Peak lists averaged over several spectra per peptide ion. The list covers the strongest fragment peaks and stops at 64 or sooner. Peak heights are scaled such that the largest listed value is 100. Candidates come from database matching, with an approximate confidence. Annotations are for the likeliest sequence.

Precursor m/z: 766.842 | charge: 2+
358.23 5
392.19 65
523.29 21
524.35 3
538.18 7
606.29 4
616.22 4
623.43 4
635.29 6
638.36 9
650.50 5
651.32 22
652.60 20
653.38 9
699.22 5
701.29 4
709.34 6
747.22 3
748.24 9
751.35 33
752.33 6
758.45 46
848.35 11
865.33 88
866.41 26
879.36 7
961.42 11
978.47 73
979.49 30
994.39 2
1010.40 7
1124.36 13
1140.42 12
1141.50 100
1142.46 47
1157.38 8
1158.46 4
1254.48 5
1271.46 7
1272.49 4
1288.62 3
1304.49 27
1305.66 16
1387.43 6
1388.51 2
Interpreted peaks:
1141.50 y9
865.33 y7
978.47 y8
392.19 b3
1142.46 y9 iso1
751.35 y6
979.49 y8 iso1
1304.49 y10
866.41 y7 iso1
651.32 b5-NH3
523.29 y4
652.60 y10 2+
1305.66 y10 iso1
1124.36 y9-NH3
1140.42 b9-NH3
848.35 y7-NH3
961.42 y8-NH3
1157.38 b9
1271.46 b10
538.18 b4-NH3
879.36 b7-NH3
1010.40 b8
752.33 y6 iso1
1254.48 b10-NH3
358.23 y3-H2O
1272.49 b10 iso1
1158.46 b9 iso1
524.35 y4 iso1
Proposed peptide: NNYYLNNNFNDK, high, 99%
Elemental formula: C67H93N19O23
Cleavages seen: 8 of 11
Order taken from the database: D11-K12

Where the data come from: Species: Plasmodium falciparum. The fragments were produced by CID. Low-resolution MS/MS; allow 0.5 m/z on fragment masses.